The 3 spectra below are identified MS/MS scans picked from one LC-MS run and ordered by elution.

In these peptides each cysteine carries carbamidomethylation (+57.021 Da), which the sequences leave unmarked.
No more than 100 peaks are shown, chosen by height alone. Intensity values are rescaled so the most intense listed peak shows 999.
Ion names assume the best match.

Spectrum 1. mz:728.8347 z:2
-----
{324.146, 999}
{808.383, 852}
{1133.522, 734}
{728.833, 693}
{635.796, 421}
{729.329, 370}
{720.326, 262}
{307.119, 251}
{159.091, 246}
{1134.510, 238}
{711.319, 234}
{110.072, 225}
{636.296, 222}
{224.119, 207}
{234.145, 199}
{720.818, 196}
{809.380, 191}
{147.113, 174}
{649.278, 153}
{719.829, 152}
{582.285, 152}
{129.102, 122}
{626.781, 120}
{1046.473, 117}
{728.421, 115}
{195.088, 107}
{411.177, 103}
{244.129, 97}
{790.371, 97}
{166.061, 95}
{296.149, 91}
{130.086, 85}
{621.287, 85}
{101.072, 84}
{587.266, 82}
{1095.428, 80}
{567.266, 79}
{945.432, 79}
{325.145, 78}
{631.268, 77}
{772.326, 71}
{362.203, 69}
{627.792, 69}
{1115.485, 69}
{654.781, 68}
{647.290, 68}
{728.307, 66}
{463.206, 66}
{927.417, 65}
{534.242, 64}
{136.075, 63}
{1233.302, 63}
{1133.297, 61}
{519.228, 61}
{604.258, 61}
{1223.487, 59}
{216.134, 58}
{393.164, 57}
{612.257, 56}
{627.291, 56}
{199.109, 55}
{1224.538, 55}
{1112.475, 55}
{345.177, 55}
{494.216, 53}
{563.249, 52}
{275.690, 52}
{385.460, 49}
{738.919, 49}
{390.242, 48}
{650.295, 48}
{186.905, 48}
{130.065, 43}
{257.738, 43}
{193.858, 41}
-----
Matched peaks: 147.113 is y1 +K; 234.145 is y2 +S; 362.203 is y3 +Q; 582.285 is y5 +GY; 711.319 is y6 +E; 808.383 is y7 +P; 945.432 is y8 +H; 1046.473 is y9 +T; 1133.522 is y10 +S; 567.266 is y10²⁺; 635.796 is y11²⁺ +H; 324.146 is b2 +WH; 411.177 is b3 +S; 649.278 is b5 +TH; 612.257 is b10²⁺; 129.102 is y1-H2O; 130.086 is y1-NH3; 216.134 is y2-H2O; 345.177 is y3-NH3; 790.371 is y7-H2O; 927.417 is y8-H2O; 626.781 is y11-H2O²⁺; 627.291 is y11-NH3²⁺; 393.164 is b3-H2O; 494.216 is b4-H2O; 631.268 is b5-H2O; 296.149 is a2; 621.287 is a5; 719.829 is precursor-H2O²⁺; 720.326 is precursor-NH3²⁺; 728.833 is precursor²⁺; 463.206 is int. HSTH; 101.072 is imm. Q; 110.072 is imm. H; 136.075 is imm. Y; 159.091 is imm. W; 627.792 is y11-NH3²⁺ M+1; 636.296 is y11²⁺ M+1; 729.329 is precursor²⁺ M+1; 809.380 is y7 M+1
Peptide matches:
- WHSTHPEGYQSK (prob. 0.99)
Organism: Anaerostipes caccae

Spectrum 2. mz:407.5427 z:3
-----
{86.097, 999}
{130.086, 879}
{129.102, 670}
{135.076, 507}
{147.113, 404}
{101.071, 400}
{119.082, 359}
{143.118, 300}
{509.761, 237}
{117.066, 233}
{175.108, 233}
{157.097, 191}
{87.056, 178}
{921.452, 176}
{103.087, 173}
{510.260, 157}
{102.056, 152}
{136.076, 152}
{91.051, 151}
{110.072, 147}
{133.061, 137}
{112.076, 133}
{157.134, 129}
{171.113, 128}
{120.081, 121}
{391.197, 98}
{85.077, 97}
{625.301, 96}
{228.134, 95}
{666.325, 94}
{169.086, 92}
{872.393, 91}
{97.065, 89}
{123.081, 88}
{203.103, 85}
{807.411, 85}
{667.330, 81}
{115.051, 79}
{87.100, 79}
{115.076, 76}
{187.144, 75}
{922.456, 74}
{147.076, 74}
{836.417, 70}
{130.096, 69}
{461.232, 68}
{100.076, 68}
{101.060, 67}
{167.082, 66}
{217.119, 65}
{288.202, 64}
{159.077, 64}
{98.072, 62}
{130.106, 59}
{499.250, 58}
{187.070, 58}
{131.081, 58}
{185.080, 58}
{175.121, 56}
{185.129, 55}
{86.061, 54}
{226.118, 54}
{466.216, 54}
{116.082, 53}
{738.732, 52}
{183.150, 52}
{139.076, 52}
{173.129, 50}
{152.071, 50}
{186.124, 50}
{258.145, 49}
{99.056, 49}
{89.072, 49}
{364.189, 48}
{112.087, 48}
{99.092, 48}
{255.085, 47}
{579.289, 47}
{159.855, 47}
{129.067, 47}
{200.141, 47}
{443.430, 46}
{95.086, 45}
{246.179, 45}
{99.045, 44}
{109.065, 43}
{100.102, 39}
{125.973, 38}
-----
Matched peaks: 147.113 is y1 +K; 807.411 is y6; 921.452 is y7 +N; 461.232 is y7²⁺; 509.761 is y8²⁺ +P; 203.103 is b2 +TT; 129.102 is y1-H2O; 130.086 is y1-NH3; 258.145 is y2-H2O; 175.108 is a2; 87.056 is imm. N; 102.056 is imm. E; 112.087 is imm. R-NH3; 120.081 is imm. F; 130.106 is y1-H2O M+1; 510.260 is y8²⁺ M+1; 922.456 is y7 M+1
Peptide matches:
- TTPNMRPFEK (prob. 0.90)
Organism: Anaerostipes caccae

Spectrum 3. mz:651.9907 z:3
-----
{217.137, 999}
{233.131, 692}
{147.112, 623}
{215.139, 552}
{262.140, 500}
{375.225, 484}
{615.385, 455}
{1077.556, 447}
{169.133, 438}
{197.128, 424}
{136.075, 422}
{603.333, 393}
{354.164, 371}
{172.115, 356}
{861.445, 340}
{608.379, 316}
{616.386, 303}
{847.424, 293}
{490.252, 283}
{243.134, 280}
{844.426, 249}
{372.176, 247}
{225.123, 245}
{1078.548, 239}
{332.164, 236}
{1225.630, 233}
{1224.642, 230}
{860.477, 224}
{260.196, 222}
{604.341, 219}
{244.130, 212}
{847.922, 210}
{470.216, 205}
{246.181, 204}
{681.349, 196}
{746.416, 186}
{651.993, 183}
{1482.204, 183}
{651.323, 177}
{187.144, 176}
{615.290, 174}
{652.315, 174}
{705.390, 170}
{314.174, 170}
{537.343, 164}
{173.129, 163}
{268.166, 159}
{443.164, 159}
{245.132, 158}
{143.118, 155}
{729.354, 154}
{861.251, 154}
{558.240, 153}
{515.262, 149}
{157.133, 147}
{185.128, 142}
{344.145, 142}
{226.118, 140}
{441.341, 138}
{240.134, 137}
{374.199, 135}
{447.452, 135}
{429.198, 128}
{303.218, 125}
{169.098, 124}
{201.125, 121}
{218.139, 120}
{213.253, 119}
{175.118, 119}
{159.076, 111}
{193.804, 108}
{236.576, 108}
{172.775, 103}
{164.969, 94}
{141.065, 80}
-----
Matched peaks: 147.112 is y1 +K; 262.140 is y2 +D; 375.225 is y3 +L; 490.252 is y4 +D; 603.333 is y5 +L; 1077.556 is y9; 1224.642 is y10 +F; 681.349 is y11²⁺ +H; 847.424 is y14²⁺ +AFN; 332.164 is b3 +M[Oxidation]IA; 244.130 is y2-H2O; 729.354 is y12-H2O²⁺; 197.128 is b2-CH4SO; 268.166 is b3-CH4SO; 233.131 is a2; 651.993 is precursor³⁺; 344.145 is int. DLD; 470.216 is int. AFNH; 604.341 is y5 M+1; 847.922 is y14²⁺ M+1
Peptide matches:
- M[Oxidation]IAFNHFNFNVLDLDK (prob. 0.99)
Organism: Anaerostipes caccae

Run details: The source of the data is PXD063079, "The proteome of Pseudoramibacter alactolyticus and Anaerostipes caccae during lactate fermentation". Species listed for the study: Anaerostipes caccae and Pseudoramibacter alactolyticus. Recorded for this sample: material: cells; time: mid-exponential phase. Proteolysis: trypsin. Acquisition: HCD on Q Exactive.